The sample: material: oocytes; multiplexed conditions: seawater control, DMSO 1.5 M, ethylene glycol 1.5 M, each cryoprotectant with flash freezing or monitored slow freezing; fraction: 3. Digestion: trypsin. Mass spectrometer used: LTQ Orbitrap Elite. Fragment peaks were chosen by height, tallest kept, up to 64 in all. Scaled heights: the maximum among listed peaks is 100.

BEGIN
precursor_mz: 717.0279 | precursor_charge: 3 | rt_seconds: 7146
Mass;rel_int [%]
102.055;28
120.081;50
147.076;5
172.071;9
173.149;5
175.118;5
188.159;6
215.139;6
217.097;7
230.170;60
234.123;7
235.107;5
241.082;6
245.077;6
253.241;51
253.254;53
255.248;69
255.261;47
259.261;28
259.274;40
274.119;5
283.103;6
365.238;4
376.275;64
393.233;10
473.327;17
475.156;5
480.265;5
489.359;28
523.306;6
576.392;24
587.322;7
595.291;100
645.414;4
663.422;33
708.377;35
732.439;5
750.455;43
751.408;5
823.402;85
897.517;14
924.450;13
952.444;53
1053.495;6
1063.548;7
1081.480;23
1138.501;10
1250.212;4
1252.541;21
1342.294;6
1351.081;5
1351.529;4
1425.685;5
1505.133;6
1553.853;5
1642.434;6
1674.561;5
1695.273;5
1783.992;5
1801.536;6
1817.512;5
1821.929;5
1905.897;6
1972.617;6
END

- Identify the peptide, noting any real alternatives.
  [+229.1629]-YSDIDEEGNFSSSIK[+229.1629] (prob. 99%)

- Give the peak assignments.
  Imm-E 102.055
Imm-F 120.081
int. GN 172.071
int. FS-H2O 217.097
intact tag 230.170
int. FS 235.107
int. DE 245.077
a1 365.238
y1 376.275
b1 393.233
b2 480.265
y2 489.359
y3 576.392
b3 595.291
y4-H2O 645.414
y4 663.422
b4 708.377
y5-H2O 732.439
y5 750.455
b5 823.402
y6 897.517
a6 924.450
b6 952.444
a7 1053.495
b7 1081.480
b8 1138.501
b9 1252.541

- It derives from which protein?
  Acyl-coenzyme A oxidase (MGAL_10B014494, A0A8B6F498), residues 301 to 315.